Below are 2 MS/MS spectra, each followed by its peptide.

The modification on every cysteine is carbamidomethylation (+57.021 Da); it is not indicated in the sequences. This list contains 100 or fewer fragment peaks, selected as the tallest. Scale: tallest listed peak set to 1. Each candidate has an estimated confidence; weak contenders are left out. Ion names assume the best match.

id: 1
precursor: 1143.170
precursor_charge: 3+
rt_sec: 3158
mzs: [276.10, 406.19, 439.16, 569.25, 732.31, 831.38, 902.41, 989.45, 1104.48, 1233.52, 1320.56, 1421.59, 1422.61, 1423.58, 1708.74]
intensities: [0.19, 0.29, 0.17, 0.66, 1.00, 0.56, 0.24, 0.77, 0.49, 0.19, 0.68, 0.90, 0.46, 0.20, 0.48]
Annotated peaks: 406.19 y3, 439.16 internal YM[Oxidation]Q, 569.25 y4, 732.31 y5, 831.38 y6, 902.41 y7, 989.45 y8, 1104.48 y9, 1233.52 y10, 1320.56 y11, 1421.59 y12, 1708.74 y15
Peptide call: ATFTADTSSNTAYM[Oxidation]QLSSLTSEDSAVYYCAR
Match probability: 90%
Backbone bonds with an ion: 11 of 30
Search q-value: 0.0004

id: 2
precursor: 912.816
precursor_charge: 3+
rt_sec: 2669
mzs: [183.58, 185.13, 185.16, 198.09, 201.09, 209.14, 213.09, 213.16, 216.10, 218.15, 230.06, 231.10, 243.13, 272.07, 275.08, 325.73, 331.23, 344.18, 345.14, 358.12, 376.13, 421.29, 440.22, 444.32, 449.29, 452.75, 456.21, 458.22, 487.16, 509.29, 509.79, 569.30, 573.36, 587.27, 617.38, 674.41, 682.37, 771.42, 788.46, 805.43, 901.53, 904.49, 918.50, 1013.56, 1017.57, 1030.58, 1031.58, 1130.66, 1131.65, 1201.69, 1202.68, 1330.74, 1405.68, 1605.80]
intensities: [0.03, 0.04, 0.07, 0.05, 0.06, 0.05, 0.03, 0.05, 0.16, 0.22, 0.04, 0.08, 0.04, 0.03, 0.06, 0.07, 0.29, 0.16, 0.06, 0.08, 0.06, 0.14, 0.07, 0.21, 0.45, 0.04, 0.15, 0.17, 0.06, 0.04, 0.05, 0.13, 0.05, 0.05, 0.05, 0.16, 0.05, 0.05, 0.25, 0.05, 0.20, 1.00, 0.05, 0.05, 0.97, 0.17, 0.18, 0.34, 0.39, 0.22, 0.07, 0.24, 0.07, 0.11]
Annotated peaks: 185.13 internal LA, 185.16 a2, 198.09 internal NT-18, 201.09 internal AE, 213.09 internal TE-18, 213.16 b2, 216.10 internal NT, 218.15 y2, 231.10 internal TE, 243.13 internal EI, 331.23 y3, 344.18 internal TEL, 345.14 internal NTE, 358.12 internal CNT-18, 376.13 internal CNT, 421.29 a4, 444.32 y4, 449.29 b4, 452.75 b9^2, 456.21 internal PATGE, 458.22 internal NTEL, 509.29 b10^2, 509.79 b10^2+i, 569.30 internal PATGEI, 573.36 y5, 617.38 b6, 674.41 y6, 771.42 y7-17, 788.46 y7, 901.53 y8, 904.49 b9, 1013.56 y9-17, 1017.57 b10, 1030.58 y9, 1031.58 y9+i, 1130.66 b11, 1201.69 b12, 1330.74 b13, 1405.68 y12, 1605.80 y14
Peptide call: VIVHPATGEILAECNTELNTEILAK via the M+1 peak
Match probability: 90%
Backbone bonds with an ion: 16 of 24

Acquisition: Proteins were subjected to digestion with trypsin. Instrument used: Q Exactive. Fragmentation used: HCD.